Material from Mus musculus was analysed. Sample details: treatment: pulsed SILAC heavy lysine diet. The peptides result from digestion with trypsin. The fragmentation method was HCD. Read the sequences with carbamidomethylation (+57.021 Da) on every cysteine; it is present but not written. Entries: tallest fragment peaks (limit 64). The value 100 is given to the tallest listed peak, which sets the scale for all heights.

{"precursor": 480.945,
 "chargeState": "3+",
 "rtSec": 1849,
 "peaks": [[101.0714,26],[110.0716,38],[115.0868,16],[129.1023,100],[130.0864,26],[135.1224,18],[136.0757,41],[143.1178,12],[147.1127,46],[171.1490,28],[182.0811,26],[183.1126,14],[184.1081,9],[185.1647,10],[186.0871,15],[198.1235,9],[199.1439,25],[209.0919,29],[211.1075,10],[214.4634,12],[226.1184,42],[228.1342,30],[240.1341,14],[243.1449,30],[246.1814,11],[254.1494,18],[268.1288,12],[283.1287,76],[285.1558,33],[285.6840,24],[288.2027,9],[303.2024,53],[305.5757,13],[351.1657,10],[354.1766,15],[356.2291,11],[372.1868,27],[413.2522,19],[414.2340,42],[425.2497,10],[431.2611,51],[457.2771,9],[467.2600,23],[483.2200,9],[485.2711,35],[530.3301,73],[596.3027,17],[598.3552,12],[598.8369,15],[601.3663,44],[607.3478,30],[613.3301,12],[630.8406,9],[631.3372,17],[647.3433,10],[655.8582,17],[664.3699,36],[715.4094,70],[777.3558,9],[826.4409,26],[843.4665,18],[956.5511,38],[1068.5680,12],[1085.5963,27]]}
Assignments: 129.1023 y(1)-H2O+ | 530.3301 y(5)+ | 715.4094 y(7)+ | 303.2024 y(3)+ | 431.2611 y(4)+ | 147.1127 y(1)+ | 601.3663 y(6)+ | 414.2340 y(4)-NH3+ | 956.5511 y(9)+ | 664.3699 y(12)++ | 485.2711 b(4)+ | 285.1558 int NAV | 228.1342 b(2)+ | 243.1449 int NK | 607.3478 y(11)++ | 1085.5963 y(10)+ | 372.1868 int NKE | 101.0714 immonium Q | 826.4409 y(8)-NH3+ | 130.0864 y(1)-NH3+ | 467.2600 b(4)-H2O+ | 413.2522 y(4)-H2O+ | 843.4665 y(8)+ | 655.8582 y(12)-NH3++ | 186.0871 int NA | 354.1766 int NKE-H2O | 598.8369 y(11)-NH3++ | 598.3552 b(5)+ | 1068.5680 y(10)-NH3+ | 246.1814 y(2)+ | 356.2291 b(3)+ | 211.1075 b(2)-NH3+ | 457.2771 a(4)+
Possible peptides:
  INKEIQNAVQGVK (0.99)
Modifications: none
Formula: C62H109N19O20
Explained intensity: 63%
Source protein: Clusterin (Clu, Q06890)
Precursor neutral mass: 1439.813 Da
Specificity: one end was not made by the enzyme
Order not shown by the fragments: none